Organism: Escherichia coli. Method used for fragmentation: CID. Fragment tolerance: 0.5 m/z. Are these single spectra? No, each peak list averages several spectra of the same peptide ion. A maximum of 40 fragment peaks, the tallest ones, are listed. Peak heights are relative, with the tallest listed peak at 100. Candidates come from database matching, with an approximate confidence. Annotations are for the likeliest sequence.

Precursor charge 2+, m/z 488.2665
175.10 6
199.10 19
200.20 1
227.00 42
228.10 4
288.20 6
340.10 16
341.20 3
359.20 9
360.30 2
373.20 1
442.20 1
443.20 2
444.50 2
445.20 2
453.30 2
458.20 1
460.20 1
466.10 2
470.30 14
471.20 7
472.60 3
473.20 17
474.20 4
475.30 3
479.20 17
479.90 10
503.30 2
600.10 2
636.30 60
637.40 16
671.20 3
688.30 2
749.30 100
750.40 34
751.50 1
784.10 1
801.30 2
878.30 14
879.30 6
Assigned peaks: 175.10 y1 +R; 288.20 y2 +I; 359.20 y3 +A; 473.20 y4 +N; 636.30 y5 +Y; 749.30 y6 +I; 878.30 y7 +E; 227.00 b2 +PE; 340.10 b3 +I; 503.30 b4 +Y; 688.30 b6 +NA; 801.30 b7 +I; 600.10 b5-NH3; 671.20 b6-NH3; 199.10 a2; 479.20 prec-H2O^2+; 360.30 y3 M+1; 474.20 y4 M+1; 637.40 y5 M+1; 750.40 y6 M+1; 879.30 y7 M+1
Top hit: PEIYNAIR
Assignment confidence: almost certain, 99%
Close rivals: nothing close
Modified residues: none; Calculated monoisotopic mass: 974.5185 Da; Backbone bonds with an ion: 7 of 7; Species: Escherichia coli; Stretches of unproven order: none